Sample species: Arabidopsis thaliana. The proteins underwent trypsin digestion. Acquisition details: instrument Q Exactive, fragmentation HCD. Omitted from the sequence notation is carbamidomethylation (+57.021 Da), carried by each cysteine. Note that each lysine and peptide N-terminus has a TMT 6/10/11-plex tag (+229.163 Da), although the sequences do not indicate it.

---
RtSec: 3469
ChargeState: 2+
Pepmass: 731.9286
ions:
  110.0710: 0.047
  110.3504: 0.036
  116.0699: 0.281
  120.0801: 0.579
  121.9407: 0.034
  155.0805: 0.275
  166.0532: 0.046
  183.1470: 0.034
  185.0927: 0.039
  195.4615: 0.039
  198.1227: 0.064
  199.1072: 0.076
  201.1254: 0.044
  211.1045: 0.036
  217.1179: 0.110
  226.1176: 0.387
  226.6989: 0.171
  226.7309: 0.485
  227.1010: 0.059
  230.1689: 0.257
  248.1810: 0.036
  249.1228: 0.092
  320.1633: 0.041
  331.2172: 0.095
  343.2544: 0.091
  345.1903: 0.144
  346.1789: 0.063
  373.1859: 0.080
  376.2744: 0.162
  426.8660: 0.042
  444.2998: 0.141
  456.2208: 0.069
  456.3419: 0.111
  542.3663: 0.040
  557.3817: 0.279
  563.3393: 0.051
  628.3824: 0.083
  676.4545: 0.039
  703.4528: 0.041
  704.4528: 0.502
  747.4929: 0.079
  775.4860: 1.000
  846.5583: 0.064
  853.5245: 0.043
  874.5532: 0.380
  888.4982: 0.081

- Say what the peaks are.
  y1+ 116.07
immonium F 120.08
internal PG 155.08
y2-H2O+ 199.11
y2+ 217.12
internal PGA 226.12
whole tag 230.17
internal FT 249.12
internal AFT 320.16
b1+ 331.22
y3-H2O+ 346.18
internal PGAF 373.19
b2+ 444.30
b3+ 557.38
a4+ 676.45
b4+ 704.45
a5+ 747.49
b5+ 775.49
a6+ 846.56
b6+ 874.55

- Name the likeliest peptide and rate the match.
  TILFAVPGAFTP
How sure: 99%

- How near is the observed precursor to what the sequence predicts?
  Error in ppm: -0.5 (calculated m/z 731.9290).